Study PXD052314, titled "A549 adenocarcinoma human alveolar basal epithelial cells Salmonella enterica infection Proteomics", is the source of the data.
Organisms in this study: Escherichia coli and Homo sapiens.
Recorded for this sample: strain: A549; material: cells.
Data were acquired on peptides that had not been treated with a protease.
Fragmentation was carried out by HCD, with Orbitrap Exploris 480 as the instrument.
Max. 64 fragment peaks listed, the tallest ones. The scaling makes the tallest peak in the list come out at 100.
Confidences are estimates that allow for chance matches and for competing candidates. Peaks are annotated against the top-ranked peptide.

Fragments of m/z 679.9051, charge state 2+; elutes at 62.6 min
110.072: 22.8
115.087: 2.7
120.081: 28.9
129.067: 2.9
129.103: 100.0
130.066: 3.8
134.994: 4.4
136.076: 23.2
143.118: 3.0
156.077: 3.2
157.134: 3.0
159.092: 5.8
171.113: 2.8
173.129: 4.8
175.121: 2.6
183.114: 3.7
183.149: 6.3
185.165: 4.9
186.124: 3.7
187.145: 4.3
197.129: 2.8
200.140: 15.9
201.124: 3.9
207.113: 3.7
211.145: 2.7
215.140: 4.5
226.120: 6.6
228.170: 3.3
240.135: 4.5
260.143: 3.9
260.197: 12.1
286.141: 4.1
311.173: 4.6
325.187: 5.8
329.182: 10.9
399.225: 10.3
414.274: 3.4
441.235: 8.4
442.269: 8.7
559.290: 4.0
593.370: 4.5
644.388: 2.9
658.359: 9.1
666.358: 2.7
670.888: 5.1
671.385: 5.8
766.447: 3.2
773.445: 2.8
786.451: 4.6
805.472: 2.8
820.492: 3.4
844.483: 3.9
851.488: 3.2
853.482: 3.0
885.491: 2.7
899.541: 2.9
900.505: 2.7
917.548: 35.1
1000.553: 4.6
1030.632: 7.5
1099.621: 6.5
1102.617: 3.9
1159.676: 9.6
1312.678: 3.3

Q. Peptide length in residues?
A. Peptide length = 12 residues.

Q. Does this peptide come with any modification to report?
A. No, none to report.

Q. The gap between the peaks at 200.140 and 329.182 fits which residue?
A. A residue mass of 129.043, that of glutamate (E), matches the observed gap of 129.042.

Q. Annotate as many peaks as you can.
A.
260.197,y2
593.370,y5
820.492,y7
917.548,y8
1030.632,y9
1159.676,y10
644.388,y11^2
200.140,b2
329.182,b3
442.269,b4
766.447,b7
853.482,b8
1000.553,b9
1099.621,b10
899.541,y8-H2O
183.114,b2-NH3
311.173,b3-H2O
325.187,b6-H2O^2
414.274,a4
559.290,internal PQVSF
658.359,internal PQVSFV
120.081,imm(F)

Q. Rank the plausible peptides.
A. AKELPQVSFVKL, near certain

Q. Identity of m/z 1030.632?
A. The peak at m/z 1030.632 comes from y9, that is, the last 9 residues (LPQVSFVKL), charge 1+.

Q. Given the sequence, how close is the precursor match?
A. With a calculated m/z of 679.9057, the error comes to -0.9 ppm.

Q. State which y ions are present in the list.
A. y2, y5, y7, y8, y9, y10 and y11.